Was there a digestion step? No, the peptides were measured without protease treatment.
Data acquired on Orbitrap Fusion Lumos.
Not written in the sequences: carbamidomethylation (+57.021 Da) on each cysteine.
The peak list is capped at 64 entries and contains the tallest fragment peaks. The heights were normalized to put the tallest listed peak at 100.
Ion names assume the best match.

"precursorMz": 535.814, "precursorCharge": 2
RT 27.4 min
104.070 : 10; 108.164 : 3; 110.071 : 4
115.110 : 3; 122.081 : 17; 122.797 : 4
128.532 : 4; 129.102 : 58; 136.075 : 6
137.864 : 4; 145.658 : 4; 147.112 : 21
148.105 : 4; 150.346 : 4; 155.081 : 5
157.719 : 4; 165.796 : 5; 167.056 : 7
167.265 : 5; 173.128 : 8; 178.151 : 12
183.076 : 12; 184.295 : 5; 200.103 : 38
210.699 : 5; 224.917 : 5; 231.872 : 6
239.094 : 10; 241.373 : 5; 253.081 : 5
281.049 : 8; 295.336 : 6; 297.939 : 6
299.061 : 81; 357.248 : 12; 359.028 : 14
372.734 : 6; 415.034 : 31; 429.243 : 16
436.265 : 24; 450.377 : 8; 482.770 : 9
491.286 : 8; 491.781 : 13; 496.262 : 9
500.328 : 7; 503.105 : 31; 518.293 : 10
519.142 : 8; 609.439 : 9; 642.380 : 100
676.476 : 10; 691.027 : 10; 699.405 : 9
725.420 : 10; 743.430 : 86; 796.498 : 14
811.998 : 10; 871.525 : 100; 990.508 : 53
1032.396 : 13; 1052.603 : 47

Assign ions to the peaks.
129.102 y1-H2O
147.112 y1
183.076 b2-NH3
200.103 b2
357.248 y3
429.243 b4
436.265 y8++
491.286 y9-H2O++
491.781 y9-NH3++
642.380 y6
725.420 y7-H2O
743.430 y7
871.525 y8

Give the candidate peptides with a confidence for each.
* AQKTPTSPLK [99%]

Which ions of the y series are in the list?
y1, y3, y6, y7 and y8.